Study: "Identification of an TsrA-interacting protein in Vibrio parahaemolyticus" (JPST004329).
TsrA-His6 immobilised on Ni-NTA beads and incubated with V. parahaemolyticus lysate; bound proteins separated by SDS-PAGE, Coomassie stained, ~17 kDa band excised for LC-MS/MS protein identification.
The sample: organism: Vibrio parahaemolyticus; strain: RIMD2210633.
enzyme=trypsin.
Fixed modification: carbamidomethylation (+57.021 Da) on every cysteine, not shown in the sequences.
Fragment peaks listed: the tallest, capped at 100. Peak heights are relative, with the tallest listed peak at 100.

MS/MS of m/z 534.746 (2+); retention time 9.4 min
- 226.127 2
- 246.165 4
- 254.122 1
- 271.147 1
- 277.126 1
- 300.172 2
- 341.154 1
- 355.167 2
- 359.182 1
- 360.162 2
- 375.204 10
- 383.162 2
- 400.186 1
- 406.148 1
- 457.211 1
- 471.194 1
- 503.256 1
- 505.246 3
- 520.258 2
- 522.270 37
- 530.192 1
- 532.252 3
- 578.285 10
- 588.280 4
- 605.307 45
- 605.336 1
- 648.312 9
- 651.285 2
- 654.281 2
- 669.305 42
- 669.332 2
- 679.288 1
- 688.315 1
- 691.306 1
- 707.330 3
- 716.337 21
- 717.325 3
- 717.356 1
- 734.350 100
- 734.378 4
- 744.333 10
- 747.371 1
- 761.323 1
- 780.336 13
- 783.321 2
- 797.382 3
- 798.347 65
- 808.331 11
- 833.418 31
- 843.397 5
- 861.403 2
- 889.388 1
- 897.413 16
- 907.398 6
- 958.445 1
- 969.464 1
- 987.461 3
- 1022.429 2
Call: GNVEM(ox)FEAR (near certain)
Formula: C44H69N13O16S
Calculated monoisotopic mass: 1067.4706 Da
Intensity explained: 72%
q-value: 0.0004
Neutral mass: 1067.477 Da
Residues whose order the peaks leave open: G1-N2, E7-R9
Fragment matches: 375.20 [y3], 383.16 [b4-17], 400.19 [b4], 505.25 [y4-17], 522.27 [y4], 530.19 [b5-17], 605.31 [y5-64], 651.29 [y5-18], 669.31 [y5], 734.35 [y6-64], 780.34 [y6-18], 798.35 [y6], 833.42 [y7-64], 897.41 [y7]